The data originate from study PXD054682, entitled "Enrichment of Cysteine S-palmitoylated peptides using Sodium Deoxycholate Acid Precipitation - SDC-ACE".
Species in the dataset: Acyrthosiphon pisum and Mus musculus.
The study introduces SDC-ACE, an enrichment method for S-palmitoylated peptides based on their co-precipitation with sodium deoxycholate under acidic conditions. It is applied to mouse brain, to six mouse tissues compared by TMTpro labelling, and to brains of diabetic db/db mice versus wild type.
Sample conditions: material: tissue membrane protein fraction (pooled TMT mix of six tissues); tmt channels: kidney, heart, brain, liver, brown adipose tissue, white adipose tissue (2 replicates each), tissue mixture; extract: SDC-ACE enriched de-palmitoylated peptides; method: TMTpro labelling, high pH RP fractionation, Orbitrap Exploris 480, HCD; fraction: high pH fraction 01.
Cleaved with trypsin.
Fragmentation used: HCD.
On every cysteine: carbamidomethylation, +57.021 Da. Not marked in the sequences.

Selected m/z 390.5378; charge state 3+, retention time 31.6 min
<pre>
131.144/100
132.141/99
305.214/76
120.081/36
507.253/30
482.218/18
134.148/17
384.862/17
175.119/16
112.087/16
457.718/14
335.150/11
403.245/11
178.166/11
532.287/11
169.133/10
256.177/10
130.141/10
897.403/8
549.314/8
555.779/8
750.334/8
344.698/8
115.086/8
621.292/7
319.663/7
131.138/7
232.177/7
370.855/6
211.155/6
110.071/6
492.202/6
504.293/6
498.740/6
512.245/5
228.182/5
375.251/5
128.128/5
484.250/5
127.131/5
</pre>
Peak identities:
175.119	y1 +R
335.150	y2 +C
482.218	y3 +F
319.663	y4²⁺ +R
457.718	y6²⁺ +FE
507.253	y7²⁺ +V
256.177	b2 +RV
403.245	b3 +F
532.287	b4 +E
344.698	b5²⁺ +R
621.292	y4-NH3
750.334	y5-NH3
897.403	y6-NH3
498.740	y7-NH3²⁺
120.081	b2-NH3²⁺
228.182	a2
375.251	a3
504.293	a4
384.862	precursor-NH3³⁺
112.087	imm R-NH3
Putative peptide: RVFERFCR
ID confidence: 99%
Mods: only the fixed ones
Formula: C51H80N18O12S
Monoisotopic mass: 1168.5924 Da
Intensity explained: 38%
Backbone bonds with an ion: 7 of 7
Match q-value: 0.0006
Neutral mass: 1168.592 Da